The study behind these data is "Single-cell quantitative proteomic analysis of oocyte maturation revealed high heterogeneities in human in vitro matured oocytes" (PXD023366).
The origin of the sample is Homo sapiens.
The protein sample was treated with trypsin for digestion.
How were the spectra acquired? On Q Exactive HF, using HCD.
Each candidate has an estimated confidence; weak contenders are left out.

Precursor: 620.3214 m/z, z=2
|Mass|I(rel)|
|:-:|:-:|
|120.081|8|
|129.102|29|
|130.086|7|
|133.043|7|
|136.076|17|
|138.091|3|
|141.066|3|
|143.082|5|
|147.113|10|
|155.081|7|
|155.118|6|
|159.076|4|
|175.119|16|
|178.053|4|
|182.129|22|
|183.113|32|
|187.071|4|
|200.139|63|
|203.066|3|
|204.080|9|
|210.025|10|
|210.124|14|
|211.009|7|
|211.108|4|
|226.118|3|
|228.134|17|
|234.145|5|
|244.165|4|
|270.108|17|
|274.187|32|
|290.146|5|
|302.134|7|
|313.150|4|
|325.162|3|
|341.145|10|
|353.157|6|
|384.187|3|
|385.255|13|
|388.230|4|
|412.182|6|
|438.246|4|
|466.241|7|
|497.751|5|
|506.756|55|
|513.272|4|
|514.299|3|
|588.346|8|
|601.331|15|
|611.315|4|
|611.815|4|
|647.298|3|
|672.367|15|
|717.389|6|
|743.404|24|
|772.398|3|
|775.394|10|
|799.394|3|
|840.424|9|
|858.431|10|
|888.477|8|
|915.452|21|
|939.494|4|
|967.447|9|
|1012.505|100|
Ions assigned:
1012.505	y10
200.139	a2
506.756	y10 2+
743.404	y7
915.452	y9
270.108	int(PGD)
228.134	b2
175.119	y1
672.367	y6
601.331	y5
210.124	b2-H2O
385.255	y3
341.145	int(PGDA)
858.431	y8
840.424	y8-H2O
155.081	int(PG)
412.182	int(PGDAA)
143.082	int(AA)
497.751	y10-H2O 2+
159.076	int(AS)
611.815	prec-H2O 2+ iso1
187.071	int(DA)
211.108	b2-NH3
611.315	prec-H2O 2+
514.299	y4
141.066	int(AS-H2O)
Peptide candidates:
* QVPGDAASEPLR	0.99
Modifications: none | Formula: C52H86N16O19 | Monoisotopic mass: 1238.6255 Da | Share of listed intensity explained: 58% | Cleavages seen: 9 of 11 | Taxon: Homo sapiens